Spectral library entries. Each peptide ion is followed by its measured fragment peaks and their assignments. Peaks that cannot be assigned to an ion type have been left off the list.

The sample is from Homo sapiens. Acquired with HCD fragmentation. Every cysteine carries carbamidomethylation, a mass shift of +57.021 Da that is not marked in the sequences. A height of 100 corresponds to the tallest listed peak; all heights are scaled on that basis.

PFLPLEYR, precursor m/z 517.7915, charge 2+
120.083[9](imm. F) 136.078[2](imm. Y) 175.121[4](y1+) 183.151[2](internal LP-CO) 211.146[2](internal LP) 217.136[57](a2+) 245.131[72](b2+) 338.186[20](y2+)
358.215[8](b3+) 580.316[4](y4+) 660.344[4](y5-NH3+) 677.369[100](y5+) 790.454[41](y6+) 937.525[25](y7+) 1034.581[8](precursor+)
Est. probability: 99%